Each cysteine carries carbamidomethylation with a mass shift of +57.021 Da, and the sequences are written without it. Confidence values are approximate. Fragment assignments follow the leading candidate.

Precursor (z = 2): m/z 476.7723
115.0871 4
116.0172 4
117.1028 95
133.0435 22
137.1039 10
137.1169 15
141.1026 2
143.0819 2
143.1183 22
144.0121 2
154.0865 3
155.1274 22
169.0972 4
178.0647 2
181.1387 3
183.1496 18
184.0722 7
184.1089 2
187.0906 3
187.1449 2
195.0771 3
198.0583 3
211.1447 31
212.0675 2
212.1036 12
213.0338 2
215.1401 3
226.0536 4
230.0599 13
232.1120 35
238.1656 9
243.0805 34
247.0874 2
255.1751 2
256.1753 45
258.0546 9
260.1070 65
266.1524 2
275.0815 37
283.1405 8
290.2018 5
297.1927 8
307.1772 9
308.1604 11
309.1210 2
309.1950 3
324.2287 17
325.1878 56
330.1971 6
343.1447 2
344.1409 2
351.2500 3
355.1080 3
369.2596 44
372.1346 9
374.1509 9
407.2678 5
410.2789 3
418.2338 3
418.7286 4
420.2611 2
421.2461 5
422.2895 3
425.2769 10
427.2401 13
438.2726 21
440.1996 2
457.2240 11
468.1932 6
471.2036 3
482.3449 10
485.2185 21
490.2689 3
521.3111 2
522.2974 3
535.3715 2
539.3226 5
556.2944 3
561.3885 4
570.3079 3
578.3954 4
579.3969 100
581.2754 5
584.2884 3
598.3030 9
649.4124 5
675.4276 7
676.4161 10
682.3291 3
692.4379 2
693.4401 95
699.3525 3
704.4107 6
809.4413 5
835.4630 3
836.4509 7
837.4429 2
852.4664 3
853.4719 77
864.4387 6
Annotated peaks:
155.13 y1
256.18 y2
369.26 y3
482.34 y4
579.40 y5
290.20 y5²⁺
693.44 y6
853.47 y7
427.24 y7²⁺
260.11 b2
374.15 b3
471.20 b4
584.29 b5
137.12 y1-H2O
238.17 y2-H2O
351.25 y3-H2O
561.39 y5-H2O
675.43 y6-H2O
676.42 y6-NH3
835.46 y7-H2O
836.45 y7-NH3
418.23 y7-H2O²⁺
418.73 y7-NH3²⁺
232.11 a2
556.29 a5
183.15 internal PI-CO
184.11 internal NP-CO
187.14 internal IT-CO
211.14 internal PI
212.10 internal NP
215.14 internal IT
247.09 internal CN-CO
275.08 internal CN
324.23 internal PII
325.19 internal NPI
372.13 internal CNP
425.28 internal PIIT
438.27 internal NPII
485.22 internal CNPI
133.04 imm. C(cam)
Best hit: VCNPIITK(+8.01), almost certain
Calculated mass: 951.5303 Da | Precursor mass error: -0.3 ppm | Explained intensity: 68% | Bond coverage: 7 of 7 | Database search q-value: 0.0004 | Species: Homo sapiens | Neutral mass: 951.530 Da

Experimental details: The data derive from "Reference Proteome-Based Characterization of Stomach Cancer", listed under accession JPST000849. The sample is from Homo sapiens. Experimental condition: strain: SNU-5; material: cells; health: stomach cancer; fraction: fraction 7. The protease used was trypsin. MS2 spectra: HCD, acquired on Q Exactive.